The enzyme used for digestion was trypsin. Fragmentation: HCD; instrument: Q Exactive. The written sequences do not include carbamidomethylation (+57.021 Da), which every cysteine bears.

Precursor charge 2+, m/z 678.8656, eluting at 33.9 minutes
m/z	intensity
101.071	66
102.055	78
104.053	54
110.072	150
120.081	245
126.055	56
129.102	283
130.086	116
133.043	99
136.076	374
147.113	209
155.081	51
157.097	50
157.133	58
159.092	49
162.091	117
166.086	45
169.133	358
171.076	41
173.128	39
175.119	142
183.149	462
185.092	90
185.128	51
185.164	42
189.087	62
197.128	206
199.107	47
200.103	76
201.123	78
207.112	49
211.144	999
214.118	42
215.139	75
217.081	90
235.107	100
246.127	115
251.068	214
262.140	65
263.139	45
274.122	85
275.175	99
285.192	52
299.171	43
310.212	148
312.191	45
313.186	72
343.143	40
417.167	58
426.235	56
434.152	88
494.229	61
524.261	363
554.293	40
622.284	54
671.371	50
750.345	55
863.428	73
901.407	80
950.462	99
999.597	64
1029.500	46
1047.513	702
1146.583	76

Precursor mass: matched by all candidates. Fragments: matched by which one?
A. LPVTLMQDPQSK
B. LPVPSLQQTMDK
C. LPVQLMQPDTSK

Answer: B
Matched b and y fragment ions: 6 for A, 12 for B and 6 for C.

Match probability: 99%
Marked peaks:
imm. Q: 101.071
imm. M: 104.053
y_1-H2O: 129.102
y_1-NH3: 130.086
y_1: 147.113
internal PS-CO: 157.097
internal PV-CO: 169.133
internal SL-CO: 173.128
a_2: 183.149
internal PS: 185.092
internal PV: 197.128
internal SL: 201.123
b_2: 211.144
y_2: 262.140
b_3: 310.212
internal PSLQ: 426.235
y_4: 494.229
y_9^2: 524.261
internal PSLQQ: 554.293
y_5: 622.284
y_6: 750.345
y_7: 863.428
y_8: 950.462
y_9-H2O: 1029.500
y_9: 1047.513
y_10: 1146.583